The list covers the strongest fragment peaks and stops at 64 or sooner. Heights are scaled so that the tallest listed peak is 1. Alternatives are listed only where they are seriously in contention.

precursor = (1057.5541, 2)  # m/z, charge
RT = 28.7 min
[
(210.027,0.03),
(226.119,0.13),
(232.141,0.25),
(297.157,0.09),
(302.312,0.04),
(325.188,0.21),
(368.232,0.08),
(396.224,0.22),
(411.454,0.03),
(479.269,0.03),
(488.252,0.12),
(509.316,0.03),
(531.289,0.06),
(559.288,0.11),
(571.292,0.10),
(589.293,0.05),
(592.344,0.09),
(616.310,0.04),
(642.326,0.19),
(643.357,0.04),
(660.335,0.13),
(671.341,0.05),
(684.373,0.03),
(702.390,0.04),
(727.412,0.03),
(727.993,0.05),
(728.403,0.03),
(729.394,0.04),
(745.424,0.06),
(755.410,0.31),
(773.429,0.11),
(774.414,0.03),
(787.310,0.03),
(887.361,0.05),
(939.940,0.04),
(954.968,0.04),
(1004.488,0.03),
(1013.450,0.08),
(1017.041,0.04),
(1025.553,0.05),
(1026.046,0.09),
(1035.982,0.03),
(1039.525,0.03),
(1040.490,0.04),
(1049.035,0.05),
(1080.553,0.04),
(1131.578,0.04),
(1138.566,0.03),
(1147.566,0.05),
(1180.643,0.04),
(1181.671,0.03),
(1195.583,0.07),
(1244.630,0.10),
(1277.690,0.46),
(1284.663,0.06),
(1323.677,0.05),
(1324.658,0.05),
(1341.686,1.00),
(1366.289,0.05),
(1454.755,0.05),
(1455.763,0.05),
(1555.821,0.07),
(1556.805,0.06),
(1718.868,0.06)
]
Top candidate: APQVYTIPPPKEQM[Oxidation]AKD[Carbamidomethyl]K
Match probability: 0.15
Runners-up: APQVYTIPPPKE[Carbamidomethyl]QM[Oxidation]AKDK, probability 0.10; APQVYTIPPPKEQM[Oxidation]AK[Carbamidomethyl]DK, probability 0.05; APQVYTIPPPK[Carbamidomethyl]EQM[Oxidation]AKDK, probability 0.05
Same sequence; the site is what is uncertain.
Neutral mass: 2113.094 Da
Peak labels, assuming the first:
226.119 internal-PQ
297.157 b3
325.188 internal-PQV
368.232 a4
396.224 b4
488.252 internal-PQVY
531.289 a5
559.288 b5
642.326 b6-18
660.335 b6
671.341 y11^2
729.394 y6-64
745.424 a7
755.410 b7-18
773.429 b7
1025.553 precursor-64^2
1026.046 precursor-64^2 M+1
1049.035 precursor-17^2
1147.566 y9
1244.630 y10
1277.690 y11-64
1323.677 y11-18
1324.658 y11-17
1341.686 y11
1454.755 y12
1455.763 y12 M+1
1555.821 y13
1718.868 y14

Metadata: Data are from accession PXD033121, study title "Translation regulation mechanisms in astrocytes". This one is from Mus musculus. The protease here was trypsin. Peptides were fragmented with HCD and the spectra were recorded on Q Exactive HF.